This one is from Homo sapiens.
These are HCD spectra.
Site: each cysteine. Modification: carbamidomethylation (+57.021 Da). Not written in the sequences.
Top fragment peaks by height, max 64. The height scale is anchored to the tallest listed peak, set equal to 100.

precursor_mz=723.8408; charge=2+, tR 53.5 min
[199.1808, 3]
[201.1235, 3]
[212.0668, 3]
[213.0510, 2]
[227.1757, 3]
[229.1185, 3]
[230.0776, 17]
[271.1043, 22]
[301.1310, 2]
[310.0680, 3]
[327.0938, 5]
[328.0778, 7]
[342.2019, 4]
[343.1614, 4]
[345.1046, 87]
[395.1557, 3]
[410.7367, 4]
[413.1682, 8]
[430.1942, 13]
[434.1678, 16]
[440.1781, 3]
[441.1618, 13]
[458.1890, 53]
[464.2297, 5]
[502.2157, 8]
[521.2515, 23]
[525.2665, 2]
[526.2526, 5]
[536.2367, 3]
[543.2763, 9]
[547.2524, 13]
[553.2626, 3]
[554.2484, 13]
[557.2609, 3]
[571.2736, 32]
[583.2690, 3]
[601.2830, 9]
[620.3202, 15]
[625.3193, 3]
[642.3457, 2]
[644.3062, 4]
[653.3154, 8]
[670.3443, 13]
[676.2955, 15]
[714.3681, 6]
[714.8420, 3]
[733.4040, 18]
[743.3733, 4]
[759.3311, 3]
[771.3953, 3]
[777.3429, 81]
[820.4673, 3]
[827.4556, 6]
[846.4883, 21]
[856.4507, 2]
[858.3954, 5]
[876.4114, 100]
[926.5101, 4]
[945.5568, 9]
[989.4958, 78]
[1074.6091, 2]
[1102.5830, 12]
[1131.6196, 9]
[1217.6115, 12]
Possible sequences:
1) DNDLLVTELYHD 0.99
Elemental formula: C63H95N15O24 | Bonds covered: 9 of 11 | Protein match: BTB/POZ domain-containing protein KCTD3 (KCTD3, Q9Y597) | Position in protein: 351-362 | Taxon: Homo sapiens | Neutral mass: 1445.667 Da
Identified fragments:
internal LL-CO	199.1808
internal VT	201.1235
b_2-H2O	212.0668
b_2-NH3	213.0510
internal LL	227.1757
internal DL	229.1185
b_2	230.0776
y_2	271.1043
internal YH	301.1310
b_3-H2O	327.0938
b_3-NH3	328.0778
internal DLL	342.2019
internal NDL	343.1614
b_3	345.1046
a_4	430.1942
y_3	434.1678
b_4-H2O	440.1781
b_4-NH3	441.1618
b_4	458.1890
a_5	543.2763
y_4	547.2524
b_5-H2O	553.2626
b_5-NH3	554.2484
b_5	571.2736
a_6	642.3457
b_6-NH3	653.3154
b_6	670.3443
y_5	676.2955
parent-H2O²⁺	714.8420
y_6-H2O	759.3311
b_7	771.3953
y_6	777.3429
y_7-H2O	858.3954
y_7	876.4114
y_8	989.4958
y_9	1102.5830
y_10	1217.6115